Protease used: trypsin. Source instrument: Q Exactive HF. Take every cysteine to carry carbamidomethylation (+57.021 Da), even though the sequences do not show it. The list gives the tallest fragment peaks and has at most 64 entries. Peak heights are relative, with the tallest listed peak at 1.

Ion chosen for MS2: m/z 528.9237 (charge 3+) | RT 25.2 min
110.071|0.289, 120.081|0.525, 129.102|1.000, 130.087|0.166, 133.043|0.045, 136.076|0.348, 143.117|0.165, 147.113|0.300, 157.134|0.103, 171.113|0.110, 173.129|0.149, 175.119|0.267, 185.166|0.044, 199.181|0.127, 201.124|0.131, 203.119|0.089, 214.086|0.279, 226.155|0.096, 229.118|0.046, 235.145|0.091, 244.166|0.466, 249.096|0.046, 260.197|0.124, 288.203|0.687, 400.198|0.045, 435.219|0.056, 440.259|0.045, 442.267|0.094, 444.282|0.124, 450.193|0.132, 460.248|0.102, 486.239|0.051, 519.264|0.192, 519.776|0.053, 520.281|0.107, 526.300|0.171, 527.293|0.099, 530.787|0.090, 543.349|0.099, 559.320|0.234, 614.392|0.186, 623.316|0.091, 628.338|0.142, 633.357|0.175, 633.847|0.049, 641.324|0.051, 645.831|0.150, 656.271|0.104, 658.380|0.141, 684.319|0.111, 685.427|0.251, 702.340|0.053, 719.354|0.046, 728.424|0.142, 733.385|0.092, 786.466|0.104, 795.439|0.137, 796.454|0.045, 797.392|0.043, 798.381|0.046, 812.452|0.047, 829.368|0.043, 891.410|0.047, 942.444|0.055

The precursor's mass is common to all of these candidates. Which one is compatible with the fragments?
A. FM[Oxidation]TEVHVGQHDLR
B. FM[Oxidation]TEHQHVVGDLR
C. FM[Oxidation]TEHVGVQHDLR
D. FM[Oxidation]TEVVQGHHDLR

(B)
b and y ions with a match: 5 for A, 8 for B, 5 for C and 5 for D.

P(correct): 99%
Ion assignments:
110.071 immonium H
120.081 immonium F
175.119 y1
288.203 y2
460.248 y4
530.787 y9(2+)
559.320 y5
645.831 y11(2+)
719.354 y12(2+)
795.439 y7